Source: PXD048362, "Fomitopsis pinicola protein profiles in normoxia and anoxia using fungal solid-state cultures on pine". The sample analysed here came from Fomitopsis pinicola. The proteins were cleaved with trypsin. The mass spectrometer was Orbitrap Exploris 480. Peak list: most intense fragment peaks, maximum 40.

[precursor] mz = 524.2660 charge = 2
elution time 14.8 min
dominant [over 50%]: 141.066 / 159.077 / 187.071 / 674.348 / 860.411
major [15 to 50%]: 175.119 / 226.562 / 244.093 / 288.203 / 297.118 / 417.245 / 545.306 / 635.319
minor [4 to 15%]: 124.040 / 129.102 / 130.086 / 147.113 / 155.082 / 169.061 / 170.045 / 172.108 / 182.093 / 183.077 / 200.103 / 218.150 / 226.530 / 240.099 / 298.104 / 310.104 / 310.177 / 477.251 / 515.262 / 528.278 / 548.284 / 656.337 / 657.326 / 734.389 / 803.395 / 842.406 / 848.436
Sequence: QANVSAMQAK 99%
Bonds covered: 7 of 9
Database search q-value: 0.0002
Precursor neutral mass: 1046.517 Da
Residues the ladder does not order: Q1-A2, M7-Q8
Fragment matches:
m/z 129.102: y1-H2O
m/z 130.086: y1-NH3
m/z 147.113: y1
m/z 172.108: a2
m/z 182.093: b2-H2O
m/z 183.077: b2-NH3
m/z 200.103: b2
m/z 218.150: y2
m/z 297.118: b3-NH3
m/z 477.251: y4
m/z 515.262: parent-H2O 2+
m/z 548.284: y5
m/z 635.319: y6
m/z 734.389: y7
m/z 848.436: y8
Further peaks fit a co-eluting peptide: GEGEEQELR, charge 2, m/z 523.74; its peaks: y1 175.119, b2 187.071, b3 244.093, y2 288.203, y3 417.245, y4 545.306, y5 674.348, y6 803.395, y7 860.411